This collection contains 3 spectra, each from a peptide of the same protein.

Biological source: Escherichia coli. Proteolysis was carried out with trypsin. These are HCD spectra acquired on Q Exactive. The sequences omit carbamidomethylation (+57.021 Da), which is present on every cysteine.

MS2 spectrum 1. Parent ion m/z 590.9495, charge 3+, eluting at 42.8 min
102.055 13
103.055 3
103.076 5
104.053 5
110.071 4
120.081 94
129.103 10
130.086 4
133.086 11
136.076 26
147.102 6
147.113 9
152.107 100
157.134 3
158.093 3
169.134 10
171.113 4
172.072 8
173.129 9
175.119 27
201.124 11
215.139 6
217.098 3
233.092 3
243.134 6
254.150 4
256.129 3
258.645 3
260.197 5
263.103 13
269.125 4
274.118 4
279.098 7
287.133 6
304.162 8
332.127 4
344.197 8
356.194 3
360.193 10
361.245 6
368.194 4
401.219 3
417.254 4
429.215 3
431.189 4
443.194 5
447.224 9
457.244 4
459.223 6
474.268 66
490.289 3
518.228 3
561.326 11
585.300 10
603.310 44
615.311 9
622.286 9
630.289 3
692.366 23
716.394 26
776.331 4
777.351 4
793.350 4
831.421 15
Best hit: YDFK(cr)GNFDLEGLER [0.99]
Fragment annotation: 175.119 (y1); 304.162 (y2); 474.268 (y4); 603.310 (y5); 716.394 (y6); 831.421 (y7); 279.098 (b2); 622.286 (b4); 793.350 (b6); 158.093 (y1-17); 287.133 (y2-17); 457.244 (y4-17); 585.300 (y5-18); 776.331 (b6-17); 171.113 (internal GL); 172.072 (internal GN); 215.139 (internal LE-28); 243.134 (internal LE); 254.150 (internal K(cr)G); 263.103 (internal DF); 344.197 (internal FK(cr)); 368.194 (internal K(cr)GN); 401.219 (internal FK(cr)G); 459.223 (internal DFK(cr)); 102.055 (immonium E); 120.081 (immonium F); 136.076 (immonium Y)

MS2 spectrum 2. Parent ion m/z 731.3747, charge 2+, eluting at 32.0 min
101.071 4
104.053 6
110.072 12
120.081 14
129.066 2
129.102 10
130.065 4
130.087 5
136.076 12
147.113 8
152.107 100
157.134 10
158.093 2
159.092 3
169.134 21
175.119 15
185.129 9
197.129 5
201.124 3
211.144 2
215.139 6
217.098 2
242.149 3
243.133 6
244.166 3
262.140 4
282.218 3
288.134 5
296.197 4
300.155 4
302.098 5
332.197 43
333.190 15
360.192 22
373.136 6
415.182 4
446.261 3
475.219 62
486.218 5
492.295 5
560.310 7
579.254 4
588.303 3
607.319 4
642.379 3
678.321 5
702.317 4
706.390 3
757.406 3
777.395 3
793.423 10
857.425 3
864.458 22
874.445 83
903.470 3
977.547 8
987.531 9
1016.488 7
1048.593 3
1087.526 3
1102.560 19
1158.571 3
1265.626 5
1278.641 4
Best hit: K(cr)YDIPVVMDSAR [0.99]
Fragment annotation: 175.119 (y1); 333.190 (y3); 579.254 (y5); 678.321 (y6); 777.395 (y7); 874.445 (y8); 987.531 (y9); 1102.560 (y10); 1265.626 (y11); 360.192 (b2); 475.219 (b3); 588.303 (b4); 158.093 (y1-17); 857.425 (y8-17); 169.134 (a1); 332.197 (a2); 560.310 (a4); 197.129 (internal PV); 211.144 (internal IP); 296.197 (internal PVV); 104.053 (immonium M); 136.076 (immonium Y)

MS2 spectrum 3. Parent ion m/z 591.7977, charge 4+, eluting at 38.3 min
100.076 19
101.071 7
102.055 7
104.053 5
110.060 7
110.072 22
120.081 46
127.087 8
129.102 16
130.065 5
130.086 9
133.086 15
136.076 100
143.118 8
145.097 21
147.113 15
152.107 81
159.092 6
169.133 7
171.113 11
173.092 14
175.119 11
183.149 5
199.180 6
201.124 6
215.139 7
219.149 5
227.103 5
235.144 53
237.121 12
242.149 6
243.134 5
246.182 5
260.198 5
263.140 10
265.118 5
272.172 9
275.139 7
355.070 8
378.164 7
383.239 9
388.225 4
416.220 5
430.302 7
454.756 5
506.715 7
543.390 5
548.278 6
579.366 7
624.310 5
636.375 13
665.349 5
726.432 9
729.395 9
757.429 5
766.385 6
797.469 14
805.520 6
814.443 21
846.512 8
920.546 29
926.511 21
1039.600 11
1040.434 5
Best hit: ATYTQTHM(ox)DFIIEAFK(cr)HVK [0.99]
Fragment annotation: 147.113 (y1); 246.182 (y2); 383.239 (y3); 579.366 (y4); 726.432 (y5); 797.469 (y6); 926.511 (y7); 1039.600 (y8); 173.092 (b2); 129.102 (y1-18); 130.086 (y1-17); 454.756 (y7-18^2); 145.097 (a2); 101.071 (immonium Q); 102.055 (immonium E); 104.053 (immonium M); 110.072 (immonium H); 120.081 (immonium F); 136.076 (immonium Y)
Another precursor seems to contribute: YVDYVLGILK [z=2] - 260.198 (y2); 263.140 (b2); 378.164 (b3); 430.302 (y4); 543.390 (y5); 805.520 (y7); 920.546 (y8)

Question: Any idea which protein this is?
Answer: Tryptophanase (tnaA, Q8XB34).

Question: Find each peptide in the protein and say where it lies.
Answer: YDFKGNFDLEGLER (165-178), KYDIPVVMDSAR (219-230), ATYTQTHMDFIIEAFKHVK (425-443).

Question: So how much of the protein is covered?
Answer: The protein has 471 residues and they cover 45 of them (10%).